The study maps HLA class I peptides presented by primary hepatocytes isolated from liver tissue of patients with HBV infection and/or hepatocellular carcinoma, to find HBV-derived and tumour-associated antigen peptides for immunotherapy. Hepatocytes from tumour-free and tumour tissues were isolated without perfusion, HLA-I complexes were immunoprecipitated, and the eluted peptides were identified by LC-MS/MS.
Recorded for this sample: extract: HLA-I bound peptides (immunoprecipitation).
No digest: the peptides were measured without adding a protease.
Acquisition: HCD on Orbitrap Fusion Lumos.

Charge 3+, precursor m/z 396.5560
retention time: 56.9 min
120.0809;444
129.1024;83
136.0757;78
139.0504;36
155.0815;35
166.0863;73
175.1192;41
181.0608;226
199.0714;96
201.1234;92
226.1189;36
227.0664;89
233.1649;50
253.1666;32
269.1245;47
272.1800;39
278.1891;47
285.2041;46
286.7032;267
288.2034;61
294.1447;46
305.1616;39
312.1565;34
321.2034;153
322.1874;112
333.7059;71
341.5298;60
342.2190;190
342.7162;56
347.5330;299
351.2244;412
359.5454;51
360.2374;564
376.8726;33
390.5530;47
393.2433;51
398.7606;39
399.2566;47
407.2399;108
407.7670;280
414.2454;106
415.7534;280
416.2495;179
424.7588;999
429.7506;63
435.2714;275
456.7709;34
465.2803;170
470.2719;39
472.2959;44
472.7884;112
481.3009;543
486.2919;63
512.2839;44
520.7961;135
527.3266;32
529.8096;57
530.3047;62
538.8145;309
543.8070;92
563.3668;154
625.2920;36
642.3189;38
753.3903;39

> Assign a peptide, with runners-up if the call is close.
[-17.0265]-QDLERKLRF (99%)

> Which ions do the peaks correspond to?
120.0809 Imm-F, 166.0863 y1, 199.0714 a2, 227.0664 b2, 285.2041 RK internal, 305.1616 y2-NH3, 312.1565 a3, 321.2034 y7^3, 322.1874 y2, 359.5454 y8^3, 360.2374 y5^2, 390.5530 precursor-H2O^3, 414.2454 ERK internal, 415.7534 y6-H2O^2, 416.2495 y6-NH3^2, 424.7588 y6^2, 435.2714 y3, 472.2959 y7-H2O^2, 472.7884 y7-NH3^2, 481.3009 y7^2, 527.3266 LERK internal, 529.8096 y8-H2O^2, 530.3047 y8-NH3^2, 538.8145 y8^2, 563.3668 y4, 625.2920 b5, 753.3903 b6